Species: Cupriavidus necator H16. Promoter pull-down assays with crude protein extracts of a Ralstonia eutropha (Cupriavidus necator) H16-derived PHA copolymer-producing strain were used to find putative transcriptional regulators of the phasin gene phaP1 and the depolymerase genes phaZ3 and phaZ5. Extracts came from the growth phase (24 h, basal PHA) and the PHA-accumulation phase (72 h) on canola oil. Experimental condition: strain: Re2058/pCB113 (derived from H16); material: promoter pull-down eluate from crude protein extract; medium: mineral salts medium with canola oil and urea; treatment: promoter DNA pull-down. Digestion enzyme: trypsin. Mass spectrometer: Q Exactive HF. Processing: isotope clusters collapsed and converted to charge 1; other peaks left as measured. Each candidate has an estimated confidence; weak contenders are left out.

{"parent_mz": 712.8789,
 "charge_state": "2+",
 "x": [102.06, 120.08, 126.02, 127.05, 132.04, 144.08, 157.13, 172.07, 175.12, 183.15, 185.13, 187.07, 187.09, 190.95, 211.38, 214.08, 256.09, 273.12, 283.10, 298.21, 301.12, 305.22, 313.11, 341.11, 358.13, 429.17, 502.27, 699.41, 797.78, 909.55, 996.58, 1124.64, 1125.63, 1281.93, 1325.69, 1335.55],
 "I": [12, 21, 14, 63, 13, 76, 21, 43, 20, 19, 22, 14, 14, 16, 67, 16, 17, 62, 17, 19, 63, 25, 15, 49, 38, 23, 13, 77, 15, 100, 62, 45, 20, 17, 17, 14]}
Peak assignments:
imm(E)	102.06
a1	144.08
b1	172.07
y1	175.12
EG internal	187.07
a2	273.12
b2-H2O	283.10
b2	301.12
b3-NH3	341.11
b3	358.13
b4	429.17
y7	699.41
y9	909.55
y10	996.58
y12	1124.64
Peptide: [+57.0215]-NEGASPIPVTGLGR
ID confidence: 80%
Other contenders: NE[+57.0215]GASPIPVTGLGR, probability 5%; another sequence or form, probability 15%
The site of the modification is ambiguous.
Neutral mass: 1423.743 Da